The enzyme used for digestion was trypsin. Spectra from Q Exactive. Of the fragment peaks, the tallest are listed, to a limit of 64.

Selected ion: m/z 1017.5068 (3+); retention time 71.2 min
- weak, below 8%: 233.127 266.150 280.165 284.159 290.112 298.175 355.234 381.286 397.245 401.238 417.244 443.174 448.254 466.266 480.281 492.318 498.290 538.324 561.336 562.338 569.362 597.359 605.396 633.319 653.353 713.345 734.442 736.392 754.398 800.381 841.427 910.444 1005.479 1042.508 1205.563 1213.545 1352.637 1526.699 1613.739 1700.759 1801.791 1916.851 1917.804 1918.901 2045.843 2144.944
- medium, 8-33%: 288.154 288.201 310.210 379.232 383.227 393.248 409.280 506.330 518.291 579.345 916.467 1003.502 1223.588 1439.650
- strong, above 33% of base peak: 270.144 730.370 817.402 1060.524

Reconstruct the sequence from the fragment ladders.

The uncharged mass of the precursor at m/z 1017.5068 (3+) is 3049.499 Da.

y-ion series, C-terminus onward, starting at 19.018 (water plus a proton):
y2 288.201: +269.183 = a gap that may be L/I + R (this step gives no order)
y3 417.244: +129.043 = E
y4 518.291: +101.047 = T
y5 633.319: +115.028 = D
y6 730.370: +97.051 = P
y7 817.402: +87.032 = S
y8 916.467: +99.065 = V
y9 1003.502: +87.035 = S
y10 1060.524: +57.022 = G
y11 1223.588: +163.064 = Y
y12 1352.637: +129.049 = E
y13 1439.650: +87.013 = S
y14 1526.699: +87.049 = S
y15 1613.739: +87.040 = S
y16 1700.759: +87.020 = S
y17 1801.791: +101.032 = T
y? 2144.944: +343.153 = a gap that this step does not resolve
Spacing between the final y ion and MH+: 905.56 = a gap that this step does not resolve

b series | from N-terminus | start H+ (1.007):
b? 288.154: +287.147 = a gap that may be M + R, or T + W (this step gives no order)
b? 401.238: +113.084 = L/I
b? 498.290: +97.052 = P
b? 597.359: +99.069 = V

The complement of y 2144.944 lies 309.21 from b 597.359: a gap that this step does not resolve

From these steps alone: [287.147]LPV[309.21][343.153]TSSSSEYGSVSPDTE[269.183]. Any L could be I.

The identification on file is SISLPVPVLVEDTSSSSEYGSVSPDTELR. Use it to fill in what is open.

287.147: SIS, 287.148 by calculation
309.21: PVL, 309.205 by calculation
343.153: VED, 343.138 by calculation
269.183: LR, 269.185 by calculation
Total: 3049.498 Da calculated, 3049.499 Da from the precursor.

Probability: 0.99
Identified fragments:
ion	m/z
internal-VSP-H2O	266.150
b3-H2O+	270.144
internal-SLP-H2O	280.165
internal-VSP	284.159
b3+	288.154
y2+	288.201
internal-SLP	298.175
internal-LPV	310.210
b4-H2O+	383.227
internal-PVPV	393.248
internal-SLPV	397.245
b4+	401.238
internal-VPVL	409.280
y3+	417.244
internal-PDTE	443.174
b5-H2O+	480.281
b5+	498.290
internal-PVPVL	506.330
y4+	518.291
internal-PVLVE	538.324
a6+	569.362
b6-H2O+	579.345
b6+	597.359
internal-PVPVLV	605.396
y5+	633.319
internal-PVLVED	653.353
y6-NH3+	713.345
y6+	730.370
y7-NH3+	800.381
y7+	817.402
y8+	916.467
y9+	1003.502
y10-H2O+	1042.508
y10+	1060.524
y11-H2O+	1205.563
y11+	1223.588
y12+	1352.637
y13+	1439.650
y14+	1526.699
y15+	1613.739
y16+	1700.759
y17+	1801.791
y20+	2144.944